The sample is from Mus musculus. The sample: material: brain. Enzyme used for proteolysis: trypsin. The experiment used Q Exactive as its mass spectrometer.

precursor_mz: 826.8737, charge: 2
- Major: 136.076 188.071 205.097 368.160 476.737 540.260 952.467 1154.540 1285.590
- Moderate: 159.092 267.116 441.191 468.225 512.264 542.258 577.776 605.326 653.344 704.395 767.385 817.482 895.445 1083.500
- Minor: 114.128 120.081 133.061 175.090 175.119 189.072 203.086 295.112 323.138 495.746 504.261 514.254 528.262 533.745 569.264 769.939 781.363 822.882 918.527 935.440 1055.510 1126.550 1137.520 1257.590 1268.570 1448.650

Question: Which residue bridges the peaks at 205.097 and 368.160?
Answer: The residue mass of tyrosine (Y) is 163.063, which matches the gap of 163.063.

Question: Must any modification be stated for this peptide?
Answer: No.

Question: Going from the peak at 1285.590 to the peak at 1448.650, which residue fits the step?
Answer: With a residue mass of 163.063, tyrosine (Y) matches the gap of 163.060.

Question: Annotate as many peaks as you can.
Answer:
m/z 205.097: y1
m/z 368.160: y2
m/z 203.086: b2
m/z 441.191: b4
m/z 540.260: b5
m/z 653.344: b6
m/z 767.385: b7
m/z 895.445: b8
m/z 952.467: b9
m/z 476.737: b9²⁺
m/z 1083.500: b10
m/z 542.258: b10²⁺
m/z 1154.540: b11
m/z 577.776: b11²⁺
m/z 1285.590: b12
m/z 1448.650: b13
m/z 935.440: b9-NH3
m/z 468.225: b9-NH3²⁺
m/z 533.745: b10-NH3²⁺
m/z 1137.520: b11-NH3
m/z 569.264: b11-NH3²⁺
m/z 1268.570: b12-NH3
m/z 175.090: a2
m/z 512.264: a5
m/z 1055.510: a10
m/z 1126.550: a11
m/z 1257.590: a12
m/z 267.116: internal-MY-CO
m/z 295.112: internal-MY
m/z 136.076: Y immonium
m/z 159.092: W immonium

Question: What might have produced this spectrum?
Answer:
  AMTHVINQGMAMYW | near certain

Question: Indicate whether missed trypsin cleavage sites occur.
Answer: No missed sites.

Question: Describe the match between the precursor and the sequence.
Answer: m/z calculated: 826.8727. Resulting error: +1.2 ppm.

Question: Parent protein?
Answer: Voltage-gated potassium channel subunit beta-1 (Kcnab1, P63143), residues 206 to 219 (other genes whose proteins hold it: 1).

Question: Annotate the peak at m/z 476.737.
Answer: At m/z 476.737 the ion is b9²⁺, which denotes the first 9 residues (AMTHVINQG), charge 2+.